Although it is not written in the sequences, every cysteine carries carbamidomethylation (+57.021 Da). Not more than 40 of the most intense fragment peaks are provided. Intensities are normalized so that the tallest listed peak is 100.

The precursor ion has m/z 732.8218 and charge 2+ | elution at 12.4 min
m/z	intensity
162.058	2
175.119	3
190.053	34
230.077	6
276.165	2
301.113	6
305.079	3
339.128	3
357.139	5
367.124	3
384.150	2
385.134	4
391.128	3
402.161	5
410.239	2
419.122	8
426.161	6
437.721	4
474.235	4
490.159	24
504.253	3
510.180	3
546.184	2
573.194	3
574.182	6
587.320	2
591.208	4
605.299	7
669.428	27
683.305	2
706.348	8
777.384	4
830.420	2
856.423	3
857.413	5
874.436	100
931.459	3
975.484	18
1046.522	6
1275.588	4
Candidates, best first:
1. (ac)-M(ox)DNATPATTNNTR (very strong, 99%)
Precursor error: -1.4 ppm; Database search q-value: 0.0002; Protein's organism: Stylophora pistillata; Precursor neutral mass: 1463.629 Da
What each peak is: y1 +R at 175.12; y2 +T at 276.17; y4 +NN at 504.25; y5 +T at 605.30; y6 +T at 706.35; y7 +A at 777.38; y8 +P at 874.44; y8²⁺ at 437.72; y9 +T at 975.48; y10 +A at 1046.52; y12 +DN at 1275.59; b1 +(ac)-M(ox) at 190.05; b2 +D at 305.08; b3 +N at 419.12; b4 +A at 490.16; b5 +T at 591.21; y8-H2O at 856.42; y8-NH3 at 857.41; b4-CH4SO at 426.16; b5-H2O at 573.19; b5-NH3 at 574.18; a1 at 162.06; a3 at 391.13; internal DN at 230.08; internal DNA at 301.11; internal DNAT at 402.16

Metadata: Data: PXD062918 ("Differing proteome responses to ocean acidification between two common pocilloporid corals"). In terms of species, the sample is from Stylophora pistillata. Sample conditions: material: whole body tissue; treatment: seawater pCO2 ~480 ppm (control); time: 62 days; medium: seawater at 28 C; method: Q Exactive HF, label-free. The peptides result from digestion with trypsin. Spectra were acquired by HCD fragmentation.